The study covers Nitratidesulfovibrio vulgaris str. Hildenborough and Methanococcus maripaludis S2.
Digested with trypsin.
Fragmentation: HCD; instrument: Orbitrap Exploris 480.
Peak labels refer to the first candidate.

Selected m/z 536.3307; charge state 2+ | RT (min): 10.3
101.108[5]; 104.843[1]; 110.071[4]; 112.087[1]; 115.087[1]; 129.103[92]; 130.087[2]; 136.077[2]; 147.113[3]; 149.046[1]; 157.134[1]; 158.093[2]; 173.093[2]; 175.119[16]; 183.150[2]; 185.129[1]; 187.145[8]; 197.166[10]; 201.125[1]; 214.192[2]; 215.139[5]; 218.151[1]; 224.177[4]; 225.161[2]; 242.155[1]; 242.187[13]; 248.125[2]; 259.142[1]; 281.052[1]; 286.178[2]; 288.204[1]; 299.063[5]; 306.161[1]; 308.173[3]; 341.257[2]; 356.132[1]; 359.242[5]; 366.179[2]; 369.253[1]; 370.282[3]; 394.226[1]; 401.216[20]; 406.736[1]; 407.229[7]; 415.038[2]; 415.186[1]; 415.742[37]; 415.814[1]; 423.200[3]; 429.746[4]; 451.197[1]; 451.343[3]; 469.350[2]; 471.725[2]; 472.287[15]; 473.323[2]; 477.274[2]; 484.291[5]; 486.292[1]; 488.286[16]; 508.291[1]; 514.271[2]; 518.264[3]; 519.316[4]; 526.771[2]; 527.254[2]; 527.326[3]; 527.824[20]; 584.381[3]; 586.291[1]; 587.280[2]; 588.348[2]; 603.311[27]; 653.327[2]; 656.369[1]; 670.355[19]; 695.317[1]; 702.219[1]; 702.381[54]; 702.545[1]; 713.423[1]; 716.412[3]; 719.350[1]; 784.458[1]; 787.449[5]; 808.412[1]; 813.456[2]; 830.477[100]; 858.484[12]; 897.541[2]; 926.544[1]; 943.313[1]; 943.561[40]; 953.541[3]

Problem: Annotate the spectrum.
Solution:
  175.119 y1 +R
  288.204 y2 +I
  359.242 y3 +A
  488.286 y4 +E
  603.311 y5 +D
  702.381 y6 +V
  830.477 y7 +K
  415.742 y7^2
  943.561 y8 +I
  472.287 y8^2
  242.187 b2 +KI
  370.282 b3 +K
  469.350 b4 +V
  584.381 b5 +D
  713.423 b6 +E
  784.458 b7 +A
  897.541 b8 +I
  158.093 y1-NH3
  586.291 y5-NH3
  813.456 y7-NH3
  406.736 y7-H2O^2
  407.229 y7-NH3^2
  224.177 b2-H2O
  225.161 b2-NH3
  451.343 b4-H2O
  101.108 a1
  214.192 a2
  527.326 precursor-H2O^2
  527.824 precursor-NH3^2
  157.134 int(AI-CO)
  185.129 int(AI)
  341.257 int(IKV)
  415.186 int(VDEA)
  112.087 imm. R-NH3

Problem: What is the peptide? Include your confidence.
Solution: KIKVDEAIR
Confidence: 99%
Probably co-isolated: RVLDADPER [z=2] - y3 401.216, b4 484.291, y5 587.280, b6 670.355